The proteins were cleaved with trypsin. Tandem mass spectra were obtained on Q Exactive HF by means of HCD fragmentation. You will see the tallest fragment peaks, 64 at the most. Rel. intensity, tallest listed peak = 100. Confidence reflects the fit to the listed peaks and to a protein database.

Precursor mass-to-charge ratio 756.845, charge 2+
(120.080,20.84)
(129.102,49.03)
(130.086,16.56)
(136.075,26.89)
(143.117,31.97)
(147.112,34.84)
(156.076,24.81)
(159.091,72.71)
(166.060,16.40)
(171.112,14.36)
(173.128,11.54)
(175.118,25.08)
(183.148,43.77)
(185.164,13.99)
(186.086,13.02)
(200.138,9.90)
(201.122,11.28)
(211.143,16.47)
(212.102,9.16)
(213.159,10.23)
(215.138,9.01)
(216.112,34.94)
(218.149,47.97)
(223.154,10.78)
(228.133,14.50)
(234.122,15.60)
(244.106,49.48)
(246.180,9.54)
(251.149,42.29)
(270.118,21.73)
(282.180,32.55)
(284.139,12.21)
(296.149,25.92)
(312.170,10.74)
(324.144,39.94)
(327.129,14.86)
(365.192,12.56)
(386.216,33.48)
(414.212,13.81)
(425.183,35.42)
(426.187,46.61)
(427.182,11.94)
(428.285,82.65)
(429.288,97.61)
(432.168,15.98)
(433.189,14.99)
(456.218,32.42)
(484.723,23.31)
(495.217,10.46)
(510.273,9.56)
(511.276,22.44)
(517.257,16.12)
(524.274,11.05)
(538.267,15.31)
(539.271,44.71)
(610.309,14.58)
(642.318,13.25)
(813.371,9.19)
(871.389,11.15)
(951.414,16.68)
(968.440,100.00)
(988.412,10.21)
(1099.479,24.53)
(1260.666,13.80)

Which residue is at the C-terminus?
Histidine, written H.

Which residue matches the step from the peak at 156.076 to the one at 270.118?
Gap of 114.042 observed, consistent with residue mass 114.043 for asparagine (N).

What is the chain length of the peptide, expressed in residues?
14 amino acid residues.

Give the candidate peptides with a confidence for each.
GIGWMPNDSVSVNH, probability 0.99

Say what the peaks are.
- 968.440: y9
- 159.091: W immonium
- 386.216: a4
- 456.218: y4
- 143.117: a2
- 156.076: y1
- 1099.479: y10
- 484.723: y9++
- 270.118: y2
- 951.414: y9-NH3
- 327.129: int PND
- 228.133: b3
- 171.112: b2
- 414.212: b4
- 200.138: a3

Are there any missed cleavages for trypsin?
Count: 0.

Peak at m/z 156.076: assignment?
At m/z 156.076: y1, corresponding to the last residue (H), charge 1+.

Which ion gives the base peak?
The ion y9 accounts for m/z 968.440: the last 9 residues (PNDSVSVNH), charge 1+.

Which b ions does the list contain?
b2, b3 and b4.